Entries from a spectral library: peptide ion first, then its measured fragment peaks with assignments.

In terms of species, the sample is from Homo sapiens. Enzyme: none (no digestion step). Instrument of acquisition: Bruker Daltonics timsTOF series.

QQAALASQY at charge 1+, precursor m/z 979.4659
[240.091, 0.15]
[310.138, 0.09] [y2]
[311.132, 0.23]
[328.152, 0.09] [b3]
[381.182, 0.15] [b4-H2O]
[382.170, 0.62] [b4-NH3]
[383.163, 0.09]
[384.209, 0.11]
[397.177, 0.14] [y3]
[399.192, 0.35] [b4]
[407.180, 0.07]
[415.188, 0.09]
[418.221, 0.09]
[425.210, 0.16]
[433.200, 0.10]
[438.228, 0.27]
[441.231, 0.08]
[451.210, 0.15]
[453.229, 0.12]
[466.264, 0.11]
[467.256, 0.34]
[468.203, 0.14] [y4]
[470.224, 0.13]
[484.283, 0.14] [a5]
[495.250, 0.48] [b5-NH3]
[497.161, 0.07]
[512.275, 0.65] [b5]
[521.240, 0.06]
[524.274, 0.09]
[528.230, 0.08]
[531.235, 0.10]
[537.291, 0.09]
[543.280, 0.11]
[549.275, 0.11]
[555.314, 0.08] [a6]
[565.295, 0.13] [b6-H2O]
[566.288, 0.48] [b6-NH3]
[581.287, 0.15] [y5]
[583.308, 0.63] [b6]
[589.270, 0.08]
[599.265, 0.09]
[607.283, 0.06]
[625.297, 0.18]
[634.316, 0.19] [y6-H2O]
[652.330, 0.11] [y6]
[653.329, 0.26] [b7-NH3]
[669.363, 0.12]
[670.341, 0.19] [b7]
[685.325, 0.07]
[687.372, 0.11]
[688.363, 0.30]
[722.342, 0.08]
[727.365, 0.10]
[752.401, 0.07]
[763.382, 0.06]
[780.393, 0.25] [b8-H2O]
[782.361, 0.17]
[798.397, 0.24] [b8]
[848.365, 0.08]
[890.410, 0.15]
[916.455, 0.07]
[944.448, 0.10]
[945.457, 0.23]
[961.469, 1.00] [p-H2O]
Probability correct: 0.90